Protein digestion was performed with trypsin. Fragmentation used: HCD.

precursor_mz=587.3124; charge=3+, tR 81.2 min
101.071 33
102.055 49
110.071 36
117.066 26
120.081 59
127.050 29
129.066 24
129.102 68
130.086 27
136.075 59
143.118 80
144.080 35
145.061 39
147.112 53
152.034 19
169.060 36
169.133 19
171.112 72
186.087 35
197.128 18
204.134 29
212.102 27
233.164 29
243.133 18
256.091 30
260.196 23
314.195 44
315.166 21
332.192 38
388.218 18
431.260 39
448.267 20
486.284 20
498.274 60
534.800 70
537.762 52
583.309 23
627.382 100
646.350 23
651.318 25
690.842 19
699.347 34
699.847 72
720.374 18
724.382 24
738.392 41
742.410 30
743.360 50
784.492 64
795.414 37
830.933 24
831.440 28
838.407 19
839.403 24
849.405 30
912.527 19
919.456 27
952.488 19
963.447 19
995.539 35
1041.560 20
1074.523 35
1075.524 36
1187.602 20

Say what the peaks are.
147.11 (y1 +K), 204.13 (y2 +G), 332.19 (y3 +Q), 431.26 (y4 +V), 627.38 (y6 +PV), 314.20 (y6²⁺), 742.41 (y7 +D), 912.53 (y9 +AV), 1041.56 (y10 +E), 646.35 (y12²⁺ +HL), 738.39 (y14²⁺ +PS), 795.41 (y15²⁺ +N), 830.93 (y16²⁺ +A), 171.11 (b2 +VA), 919.46 (b9), 129.10 (y1-H2O), 130.09 (y1-NH3), 315.17 (y3-NH3), 143.12 (a2), 101.07 (immonium Q), 102.06 (immonium E), 110.07 (immonium H), 831.44 (y16²⁺+i)

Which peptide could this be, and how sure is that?
VANPSHLEAVDPVVQGK [high, 99%]